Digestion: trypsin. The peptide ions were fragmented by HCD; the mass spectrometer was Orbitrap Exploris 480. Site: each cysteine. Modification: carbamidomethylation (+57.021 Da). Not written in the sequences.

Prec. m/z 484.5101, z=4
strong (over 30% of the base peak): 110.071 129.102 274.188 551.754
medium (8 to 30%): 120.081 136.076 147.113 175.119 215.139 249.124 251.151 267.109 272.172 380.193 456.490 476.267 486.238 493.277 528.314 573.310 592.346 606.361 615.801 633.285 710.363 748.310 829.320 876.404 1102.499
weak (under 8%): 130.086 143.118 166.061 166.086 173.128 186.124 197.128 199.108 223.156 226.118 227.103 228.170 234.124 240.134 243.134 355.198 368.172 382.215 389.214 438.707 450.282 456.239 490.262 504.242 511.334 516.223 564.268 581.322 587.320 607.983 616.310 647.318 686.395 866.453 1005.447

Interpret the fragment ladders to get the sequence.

In neutral form, the 4+ precursor at m/z 484.5101 has a mass of 1934.011 Da.

y series, read from the C-terminus, starting from water plus a proton (19.018):
y1 175.119: +156.101 = R
y2 274.188: +99.069 = V
y3 389.214: +115.026 = D
y4 504.242: +115.028 = D
y5 633.285: +129.043 = E
y6 748.310: +115.025 = D
y7 876.404: +128.094 = K
y8 1005.447: +129.043 = E
y9 1102.499: +97.052 = P
From the final y ion to the whole peptide (MH+): 832.52 = an unresolved gap

b ladder, starting at 1.007 for a proton, read from the N-terminus:
b2 251.151: +250.144 = a gap that fits H + L/I (order open)
b3 380.193: +129.042 = E
b4 493.277: +113.084 = L/I
b5 606.361: +113.084 = L/I

Across the two ladders, b 606.361 to the complement of y 1102.499: 227.17 = a gap that fits K + V (order open)

The steps fix [250.144 Da]ELL[227.17 Da]PEKDEDDVR, where a mass stands for residues that they leave open. Leu and Ile weigh the same, so both are written L.

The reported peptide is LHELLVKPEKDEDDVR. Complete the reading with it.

- LH: calculated 250.143, observed 250.144
- VK: calculated 227.163, observed 227.17
Its calculated mass is 1934.011 Da, and the precursor gives 1934.011.

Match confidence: secure, 99%
Explained peaks: 110.071 is immonium H, 175.119 is y1, 199.108 is PE-CO internal, 215.139 is EL-CO internal, 223.156 is a2, 227.103 is PE internal, 228.170 is VK internal, 243.134 is EL internal, 251.151 is b2, 267.109 is HE internal, 274.188 is y2, 355.198 is KPE internal, 368.172 is y9 3+, 380.193 is b3, 389.214 is y3, 438.707 is y7 2+, 456.239 is y15 4+, 456.490 is y15 4+ isotope, 493.277 is b4, 504.242 is y4, 551.754 is y9 2+, 606.361 is b5, 607.983 is y15 3+, 615.801 is y10 2+, 633.285 is y5, 748.310 is y6, 876.404 is y7, 1005.447 is y8, 1102.499 is y9